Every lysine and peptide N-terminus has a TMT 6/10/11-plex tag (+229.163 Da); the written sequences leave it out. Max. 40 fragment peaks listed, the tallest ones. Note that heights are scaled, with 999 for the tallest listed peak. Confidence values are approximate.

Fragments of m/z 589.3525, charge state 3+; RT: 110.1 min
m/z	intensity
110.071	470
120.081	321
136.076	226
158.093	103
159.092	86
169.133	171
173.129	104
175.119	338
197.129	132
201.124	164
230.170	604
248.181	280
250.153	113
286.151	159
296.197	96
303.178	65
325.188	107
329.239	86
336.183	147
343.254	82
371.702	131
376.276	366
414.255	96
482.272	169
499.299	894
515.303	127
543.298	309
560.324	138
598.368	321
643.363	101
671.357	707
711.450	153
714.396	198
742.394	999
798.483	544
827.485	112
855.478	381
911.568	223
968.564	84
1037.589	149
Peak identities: 742.394 [b(5)]; 499.299 [y(4)]; 671.357 [b(4)]; 230.170 [intact tag]; 798.483 [y(7)]; 855.478 [b(6)]; 175.119 [y(1)]; 598.368 [y(5)]; 543.298 [b(3)]; 911.568 [y(8)]; 714.396 [a(5)]; 169.133 [VP-CO internal]; 482.272 [y(4)-NH3]; 201.124 [LS internal]; 286.151 [y(2)-NH3]; 711.450 [y(6)]; 1037.589 [b(8)-H2O]; 197.129 [VP internal]; 515.303 [a(3)]; 250.153 [y(4)++]; 827.485 [a(6)]; 325.188 [PVQ internal]; 173.129 [LS-CO internal]; 158.093 [y(1)-NH3]; 643.363 [a(4)]; 296.197 [VPV internal]; 414.255 [b(2)]; 968.564 [b(7)]; 303.178 [y(2)]
Likeliest peptide: PSEQALLSLVPVQR (0.99)
Formula: C76[13C]4H137N20[15N]O23
Theoretical neutral mass: 1765.0301 Da
Precursor mass error: +3.2 ppm
Bonds covered: 11 of 13
Species: Homo sapiens
Order not fixed by the main ion series: P1-S2, P11-V12

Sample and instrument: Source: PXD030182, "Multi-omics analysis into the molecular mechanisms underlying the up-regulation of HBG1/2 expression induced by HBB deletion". Organism of origin: Homo sapiens. The sample: strain: HUDEP2; material: cells; mixed conditions: wild type and HBB knockout. Proteolytic enzyme: trypsin. Instrument: LTQ Orbitrap (fragmentation by HCD).